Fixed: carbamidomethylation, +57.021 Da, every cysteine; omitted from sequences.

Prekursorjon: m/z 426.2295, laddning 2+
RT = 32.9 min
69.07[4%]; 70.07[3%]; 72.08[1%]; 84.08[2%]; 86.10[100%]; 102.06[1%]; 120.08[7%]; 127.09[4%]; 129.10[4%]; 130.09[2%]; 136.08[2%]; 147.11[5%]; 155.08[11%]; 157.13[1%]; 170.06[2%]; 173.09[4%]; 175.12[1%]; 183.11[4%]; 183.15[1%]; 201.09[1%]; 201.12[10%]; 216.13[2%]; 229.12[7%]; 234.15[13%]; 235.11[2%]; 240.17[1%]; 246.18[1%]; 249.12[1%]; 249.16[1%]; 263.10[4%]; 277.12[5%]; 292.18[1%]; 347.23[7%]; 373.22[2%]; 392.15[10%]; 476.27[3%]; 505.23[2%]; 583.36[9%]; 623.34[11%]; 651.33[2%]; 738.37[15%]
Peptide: IDFEISK (prob. 50%); IDFELSK (prob. 50%)
Precursor neutral mass: 850.444 Da
Matched peaks (best match): 86.10: imm(L/I), 738.37: y6, 234.15: y2, 623.34: y5, 392.15: internal DFE, 201.12: a2, 229.12: b2, 347.23: y3, 120.08: imm(F), 277.12: internal FE, 147.11: y1, 263.10: internal DF, 129.10: y1-H2O, 476.27: y4, 235.11: internal DF-CO, 216.13: y2-H2O, 84.08: imm(K-NH3), 130.09: y1-NH3, 505.23: b4, 102.06: imm(E), 249.12: internal FE-CO

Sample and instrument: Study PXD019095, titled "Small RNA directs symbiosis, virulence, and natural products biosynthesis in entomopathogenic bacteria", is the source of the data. Sample: Photorhabdus laumondii. The peptides come from proteins digested with trypsin. The mass spectrometer used for acquisition was Q Exactive.